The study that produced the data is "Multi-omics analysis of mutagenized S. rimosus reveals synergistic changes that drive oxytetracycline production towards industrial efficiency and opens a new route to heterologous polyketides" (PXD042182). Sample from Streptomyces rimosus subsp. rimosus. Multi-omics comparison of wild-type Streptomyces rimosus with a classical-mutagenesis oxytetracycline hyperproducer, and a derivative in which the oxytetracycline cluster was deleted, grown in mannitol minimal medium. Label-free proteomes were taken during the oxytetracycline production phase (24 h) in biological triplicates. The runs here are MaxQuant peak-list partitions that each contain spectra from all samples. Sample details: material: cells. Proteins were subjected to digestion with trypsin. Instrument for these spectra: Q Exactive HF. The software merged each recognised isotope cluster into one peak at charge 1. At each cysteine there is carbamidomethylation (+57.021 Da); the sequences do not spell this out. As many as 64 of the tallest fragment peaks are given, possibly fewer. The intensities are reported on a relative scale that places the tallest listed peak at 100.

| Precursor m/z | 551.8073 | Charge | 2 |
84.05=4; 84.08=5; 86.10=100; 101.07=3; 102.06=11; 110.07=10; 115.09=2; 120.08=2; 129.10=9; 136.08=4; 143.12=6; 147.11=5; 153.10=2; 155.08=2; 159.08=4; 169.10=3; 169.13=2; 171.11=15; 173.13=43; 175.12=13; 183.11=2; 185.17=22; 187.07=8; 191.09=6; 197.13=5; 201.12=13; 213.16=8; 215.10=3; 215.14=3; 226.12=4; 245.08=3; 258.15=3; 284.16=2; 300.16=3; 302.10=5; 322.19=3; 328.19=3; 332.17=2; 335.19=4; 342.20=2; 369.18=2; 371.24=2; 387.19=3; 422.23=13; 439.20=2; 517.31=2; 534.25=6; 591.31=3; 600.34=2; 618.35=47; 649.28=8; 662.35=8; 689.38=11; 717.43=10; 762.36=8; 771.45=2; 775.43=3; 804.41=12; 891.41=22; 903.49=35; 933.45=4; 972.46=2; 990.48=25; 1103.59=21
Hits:
1) VDLIATSAGQK: high, 95%
Formula: C47H83N13O17 | Theoretical neutral mass: 1101.6030 Da | Precursor mass error: -2.7 ppm | Intensity explained: 25% | Observed mass: 1101.600 Da
Fragment annotation: 84.05: imm Q-NH3; 84.08: imm K-NH3; 86.10: imm L/I; 101.07: imm Q; 129.10: y1-H2O; 147.11: y1; 215.10: b2; 258.15: y2-NH3; 328.19: b3; 342.20: int DLI; 591.31: y6; 662.35: y7; 775.43: y8